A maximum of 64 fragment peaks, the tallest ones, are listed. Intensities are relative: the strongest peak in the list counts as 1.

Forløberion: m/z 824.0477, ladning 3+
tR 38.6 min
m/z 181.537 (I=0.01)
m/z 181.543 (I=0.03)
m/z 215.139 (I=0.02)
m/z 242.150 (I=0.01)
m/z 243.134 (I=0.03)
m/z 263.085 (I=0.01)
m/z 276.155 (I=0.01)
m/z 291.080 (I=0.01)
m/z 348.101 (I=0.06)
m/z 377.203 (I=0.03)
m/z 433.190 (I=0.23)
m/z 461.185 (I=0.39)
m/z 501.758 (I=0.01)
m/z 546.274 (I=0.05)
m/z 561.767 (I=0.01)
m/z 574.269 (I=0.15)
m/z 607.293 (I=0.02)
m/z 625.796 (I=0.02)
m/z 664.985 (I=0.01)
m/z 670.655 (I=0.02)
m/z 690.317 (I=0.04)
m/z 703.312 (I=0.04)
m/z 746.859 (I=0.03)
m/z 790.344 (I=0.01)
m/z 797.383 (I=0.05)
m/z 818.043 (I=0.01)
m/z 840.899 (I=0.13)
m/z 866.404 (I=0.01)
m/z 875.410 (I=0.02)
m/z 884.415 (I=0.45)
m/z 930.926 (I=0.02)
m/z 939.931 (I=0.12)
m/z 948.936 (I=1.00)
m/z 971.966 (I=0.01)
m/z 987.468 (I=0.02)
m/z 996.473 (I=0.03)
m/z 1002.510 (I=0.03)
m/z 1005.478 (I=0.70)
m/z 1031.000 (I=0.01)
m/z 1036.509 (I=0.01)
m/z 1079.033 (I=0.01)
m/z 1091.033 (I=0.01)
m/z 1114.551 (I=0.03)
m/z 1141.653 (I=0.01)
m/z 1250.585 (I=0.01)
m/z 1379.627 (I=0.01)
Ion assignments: [(276.155, "y2+"), (377.203, "y3+"), (607.293, "y5+"), (433.190, "y7++"), (561.767, "y9++"), (1250.585, "y10+"), (625.796, "y10++"), (1379.627, "y11+"), (690.317, "y11++"), (746.859, "y12++"), (797.383, "y13++"), (840.899, "y14++"), (884.415, "y15++"), (948.936, "y16++"), (1005.478, "y17++"), (291.080, "b2+"), (348.101, "b3+"), (461.185, "b4+"), (574.269, "b5+"), (703.312, "b6+"), (790.344, "b7+"), (875.410, "y15-H2O++"), (939.931, "y16-H2O++"), (996.473, "y17-H2O++"), (263.085, "a2+"), (546.274, "a5+"), (818.043, "precursor-H2O+++"), (215.139, "int. TL"), (243.134, "int. IE")]
Assignment: C[+39.9949]FGLIESSTLEQTREETETEK 75%; other 25%
Precursor neutral mass: 2469.121 Da

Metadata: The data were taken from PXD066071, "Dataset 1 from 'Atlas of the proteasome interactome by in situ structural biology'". The sample comes from Homo sapiens. Experimental condition: treatment: in situ SDA crosslinking with UV; fraction: SEC fraction 6. Cleavage enzyme: trypsin. Acquired on Orbitrap Eclipse.